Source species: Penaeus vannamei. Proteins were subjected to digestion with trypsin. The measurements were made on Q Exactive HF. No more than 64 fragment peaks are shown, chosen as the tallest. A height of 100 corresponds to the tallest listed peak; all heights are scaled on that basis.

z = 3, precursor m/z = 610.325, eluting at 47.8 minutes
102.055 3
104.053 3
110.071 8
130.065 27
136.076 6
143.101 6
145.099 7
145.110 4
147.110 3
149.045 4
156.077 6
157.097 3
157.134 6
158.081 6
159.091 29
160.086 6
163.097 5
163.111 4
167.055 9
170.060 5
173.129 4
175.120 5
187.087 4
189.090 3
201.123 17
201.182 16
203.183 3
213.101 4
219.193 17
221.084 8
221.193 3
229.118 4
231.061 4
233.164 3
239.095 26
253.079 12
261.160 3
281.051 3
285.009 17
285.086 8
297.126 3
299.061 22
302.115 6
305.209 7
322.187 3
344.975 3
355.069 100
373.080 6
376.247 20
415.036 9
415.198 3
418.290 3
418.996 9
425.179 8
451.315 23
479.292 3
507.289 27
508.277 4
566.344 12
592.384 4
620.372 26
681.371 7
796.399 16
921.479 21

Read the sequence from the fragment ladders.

Precursor m/z 610.325 at 3+ works out to 1827.953 Da neutral mass.

From a start of water plus a proton (19.018), the y ions read from the C-terminal end:
y1 451.315: +432.297 = K(+304.21)
y2 566.344: +115.029 = D
y3 681.371: +115.027 = D
Going from the last y ion to the whole peptide (MH+): 1147.59 = residues left unassigned

With a proton (1.007) as the starting point, the b ladder from the N-terminus reads:
b1 376.247: +375.240 = A with the terminal +304.21
b2 507.289: +131.042 = M
b3 620.372: +113.083 = L/I
b5 921.479: +301.107 = maybe D + W; order not shown

b 921.479 plus y 681.371 differs from the neutral mass plus two protons by 227.12 = maybe L/I + N, or Q + V; order not shown

Sequence with mass gaps: [+304.2054]-AML[301.107][227.12]DDK[+304.2054]. Any L could be I.

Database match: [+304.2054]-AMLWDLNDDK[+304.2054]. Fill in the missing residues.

WD accounts for the 301.107 gap (calc. 301.106).
LN accounts for the 227.12 gap (calc. 227.127).
Peptide mass: 1827.965 Da (calculated).

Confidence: 99%
Fragment assignments: 451.315 y1+ | 566.344 y2+ | 681.371 y3+ | 376.247 b1+ | 507.289 b2+ | 620.372 b3+ | 921.479 b5+ | 479.292 a2+ | 592.384 a3+ | 415.198 int(LWD) | 104.053 imm M | 159.091 imm W | 305.209 whole tag